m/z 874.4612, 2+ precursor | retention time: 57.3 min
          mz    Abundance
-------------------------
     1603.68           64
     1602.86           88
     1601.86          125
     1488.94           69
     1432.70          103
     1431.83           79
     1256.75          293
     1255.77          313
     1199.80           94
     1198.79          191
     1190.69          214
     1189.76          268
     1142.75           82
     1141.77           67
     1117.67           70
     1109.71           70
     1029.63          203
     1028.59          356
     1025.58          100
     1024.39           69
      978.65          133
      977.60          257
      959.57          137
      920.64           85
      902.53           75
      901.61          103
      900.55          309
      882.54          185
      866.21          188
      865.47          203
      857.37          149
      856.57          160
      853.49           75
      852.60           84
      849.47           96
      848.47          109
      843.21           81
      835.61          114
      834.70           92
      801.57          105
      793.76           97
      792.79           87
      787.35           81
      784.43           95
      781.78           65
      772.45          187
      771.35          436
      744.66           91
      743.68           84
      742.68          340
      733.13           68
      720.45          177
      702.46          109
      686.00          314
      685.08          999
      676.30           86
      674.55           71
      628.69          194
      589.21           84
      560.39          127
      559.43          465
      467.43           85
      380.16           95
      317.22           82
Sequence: YTDLGGLKEPDLEGIK
ID confidence: confident, 99%
Theoretical neutral mass: 1746.9040 Da
Share of listed intensity explained: 71%
Backbone bonds with an ion: 13 of 15
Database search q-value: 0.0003
From protein: ABC-type transport system, iron-family extracellular substrate-binding protein (CD630_16500, Q186K4)
Residues: 98-113
Measured neutral mass: 1746.908 Da
Marked peaks:
317.22 → y3
380.16 → b3
559.43 → y5
560.39 → y5 13C
628.69 → y12++
674.55 → y6
685.08 → y13++
702.46 → b7-H2O
720.45 → b7
742.68 → y14++
771.35 → y7
772.45 → y7 13C
801.57 → b15++
848.47 → b8
865.47 → prec-H2O++
882.54 → y8-H2O
900.55 → y8
901.61 → y8 13C
959.57 → b9-H2O
977.60 → b9
978.65 → b9 13C
1028.59 → y9
1029.63 → y9 13C
1141.77 → y10
1189.76 → b11
1190.69 → b11 13C
1198.79 → y11
1199.80 → y11 13C
1255.77 → y12
1256.75 → y12 13C
1431.83 → b13
1488.94 → b14
1601.86 → b15
1602.86 → b15 13C

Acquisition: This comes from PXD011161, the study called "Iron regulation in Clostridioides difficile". Sample organism: Clostridioides difficile 050-P50-2011. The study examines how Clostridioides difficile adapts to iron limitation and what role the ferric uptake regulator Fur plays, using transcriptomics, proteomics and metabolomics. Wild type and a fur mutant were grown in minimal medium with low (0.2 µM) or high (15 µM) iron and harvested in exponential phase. Cleaved with trypsin. Spectra from LTQ Orbitrap Elite, fragmentation method CID. Expect fragment mass errors of up to 0.5 m/z.